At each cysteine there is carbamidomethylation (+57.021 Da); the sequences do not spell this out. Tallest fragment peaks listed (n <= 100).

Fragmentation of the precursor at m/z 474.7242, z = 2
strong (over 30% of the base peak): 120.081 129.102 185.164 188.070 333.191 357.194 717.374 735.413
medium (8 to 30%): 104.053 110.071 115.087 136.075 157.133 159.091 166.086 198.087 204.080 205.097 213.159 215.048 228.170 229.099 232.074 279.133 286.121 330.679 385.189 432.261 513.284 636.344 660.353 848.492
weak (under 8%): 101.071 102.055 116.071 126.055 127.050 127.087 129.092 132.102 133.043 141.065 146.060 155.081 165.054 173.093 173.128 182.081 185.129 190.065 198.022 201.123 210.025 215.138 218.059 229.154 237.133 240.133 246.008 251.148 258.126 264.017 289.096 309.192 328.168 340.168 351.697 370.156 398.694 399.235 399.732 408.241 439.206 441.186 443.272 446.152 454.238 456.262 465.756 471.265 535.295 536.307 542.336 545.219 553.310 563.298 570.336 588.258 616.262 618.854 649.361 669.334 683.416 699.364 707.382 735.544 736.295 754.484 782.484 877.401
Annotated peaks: y1 +W = 205.10; y2 +K = 333.19; y3 +V = 432.26; y4 +M = 563.30; y5 +P = 660.35; y5^2 = 330.68; y6 +G = 717.37; y7 +C = 877.40; y7^2 = 439.21; b2 +AC = 232.07; b3 +G = 289.10; b6 +PMV = 616.26; a2 = 204.08; a6 = 588.26; immonium M = 104.05; immonium C(cam) = 133.04; immonium W = 159.09
Suggested sequence: ACGPMVKW, probability 99%
Elemental formula: C42H65N11O10S2
Theoretical neutral mass: 947.4357 Da
Error: -2.0 ppm
Share of listed intensity explained: 20%
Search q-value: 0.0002
Observed mass: 947.434 Da
Stretches of unproven order: none

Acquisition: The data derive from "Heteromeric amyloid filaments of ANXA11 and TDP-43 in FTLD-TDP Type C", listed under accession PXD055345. Origin (species): Homo sapiens. Sample details: material: prefrontal cortex, sarkosyl-insoluble filament extract; clinical group: FTLD-TDP type C; extract: sarkosyl-insoluble, chymotrypsin digest; fraction: 4. Proteins were subjected to digestion with chymotrypsin. Fragment spectra were generated by HCD and measured on Q Exactive Plus.